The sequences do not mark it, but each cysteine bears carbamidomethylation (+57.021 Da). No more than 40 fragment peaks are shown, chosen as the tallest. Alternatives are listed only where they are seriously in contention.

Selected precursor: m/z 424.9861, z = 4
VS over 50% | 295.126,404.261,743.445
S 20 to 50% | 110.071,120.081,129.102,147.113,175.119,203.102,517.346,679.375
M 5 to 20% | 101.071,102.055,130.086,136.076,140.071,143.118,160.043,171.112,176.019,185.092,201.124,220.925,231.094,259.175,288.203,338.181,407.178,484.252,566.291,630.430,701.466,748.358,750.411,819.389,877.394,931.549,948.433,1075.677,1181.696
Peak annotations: 102.055 is immonium E, 110.071 is immonium H, 175.119 is y1, 203.102 is a2, 231.094 is b2, 259.175 is y4^2+, 404.261 is y3, 517.346 is y4, 630.430 is y5, 701.466 is y6, 748.358 is b7-18, 931.549 is y8, 1181.696 is y10
Match: TEEGVHITEALITKR
Estimated confidence: very high, 99%
Precursor error: -0.1 ppm
Backbone bonds with an ion: 8 of 14
Source protein: Leucine-rich repeat-containing protein 46 (Lrrc46, Q9DAP0)
Taxon: Mus musculus
Measured neutral mass: 1695.915 Da
Order taken from the database: T1-E2, E3-V5, H6-I7, T8-E9, T13-K14

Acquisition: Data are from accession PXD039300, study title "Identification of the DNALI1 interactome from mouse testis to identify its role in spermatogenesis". Organism: Mus musculus. Conditions of this sample: material: testis; genotype: Dnali1 knockout; treatment: anti-DNALI1 immunoprecipitation; extract: anti-DNALI1 immunoprecipitate; method: Orbitrap Fusion HCD DDA. Digestion: trypsin. The software merged each recognised isotope cluster into one peak at charge 1.